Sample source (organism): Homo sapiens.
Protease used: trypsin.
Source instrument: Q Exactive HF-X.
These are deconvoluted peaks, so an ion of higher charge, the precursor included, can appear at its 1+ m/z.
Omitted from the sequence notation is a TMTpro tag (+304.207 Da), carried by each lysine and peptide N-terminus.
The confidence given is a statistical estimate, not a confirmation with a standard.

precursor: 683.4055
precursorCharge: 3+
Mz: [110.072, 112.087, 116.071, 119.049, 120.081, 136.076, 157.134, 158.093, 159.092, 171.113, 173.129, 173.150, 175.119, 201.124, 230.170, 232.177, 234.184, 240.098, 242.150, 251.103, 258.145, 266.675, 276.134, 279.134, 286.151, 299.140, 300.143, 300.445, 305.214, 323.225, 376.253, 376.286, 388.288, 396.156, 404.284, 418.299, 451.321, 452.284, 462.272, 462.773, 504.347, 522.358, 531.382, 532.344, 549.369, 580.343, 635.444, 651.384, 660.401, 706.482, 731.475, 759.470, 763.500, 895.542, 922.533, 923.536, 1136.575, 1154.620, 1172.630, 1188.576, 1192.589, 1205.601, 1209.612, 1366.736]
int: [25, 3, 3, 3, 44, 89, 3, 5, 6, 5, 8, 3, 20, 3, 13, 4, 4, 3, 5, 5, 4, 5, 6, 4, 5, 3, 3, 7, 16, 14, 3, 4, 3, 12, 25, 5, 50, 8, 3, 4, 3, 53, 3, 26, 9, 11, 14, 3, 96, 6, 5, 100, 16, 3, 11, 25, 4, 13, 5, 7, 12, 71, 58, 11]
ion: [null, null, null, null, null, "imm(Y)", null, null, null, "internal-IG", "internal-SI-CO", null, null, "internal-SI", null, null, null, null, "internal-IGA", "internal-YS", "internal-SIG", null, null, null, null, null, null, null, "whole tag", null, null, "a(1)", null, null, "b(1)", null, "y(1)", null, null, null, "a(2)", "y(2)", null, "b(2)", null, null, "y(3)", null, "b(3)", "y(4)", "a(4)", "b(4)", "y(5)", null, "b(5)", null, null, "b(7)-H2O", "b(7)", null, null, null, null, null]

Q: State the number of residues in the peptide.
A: It contains 13 residues.

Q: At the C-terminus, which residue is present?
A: Lysine, i.e. K.

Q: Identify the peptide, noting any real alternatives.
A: VQQVYYSIGALAK (near certain, 99%)

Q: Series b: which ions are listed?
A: b1, b2, b3, b4, b5 and b7.

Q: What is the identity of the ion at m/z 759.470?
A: Assignment for m/z 759.470: b(4), i.e. the first 4 residues (VQQV), charge 1+.

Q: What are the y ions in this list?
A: y1, y2, y3, y4 and y5.

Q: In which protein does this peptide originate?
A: Myosin-6 (MYH6, P13533), residues 418 to 430.